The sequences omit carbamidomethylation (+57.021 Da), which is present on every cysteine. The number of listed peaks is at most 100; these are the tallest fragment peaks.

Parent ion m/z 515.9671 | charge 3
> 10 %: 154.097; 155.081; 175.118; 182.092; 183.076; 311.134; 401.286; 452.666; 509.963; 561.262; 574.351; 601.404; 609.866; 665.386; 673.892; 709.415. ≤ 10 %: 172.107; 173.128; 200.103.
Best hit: QAQAYRQVSLLLR
Certainty: near certain
Also possible: none
Formula: C68H116N22O19
Calculated mass: 1544.8787 Da
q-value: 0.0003
Observed mass: 1544.879 Da
Residues the ladder does not order: Y5-V8, S9-L10
Fragment ions: a2 172.107, y1 175.118, b2-H2O 182.092, b2-NH3 183.076, b2 200.103, b3-NH3 311.134, y3 401.286, p-H2O³⁺ 509.963, y9²⁺ 574.351, y5 601.404, y10²⁺ 609.866, y11-NH3²⁺ 665.386, y11²⁺ 673.892, y12²⁺ 709.415

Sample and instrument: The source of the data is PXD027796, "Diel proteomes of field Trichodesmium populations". The sample: organism: Trichodesmium; material: colonies of mixed morphology; setting: open ocean surface, subtropical Atlantic; extract: SDS protein extract, tryptic digest. The peptides result from digestion with trypsin. Spectrometer: Q Exactive HF.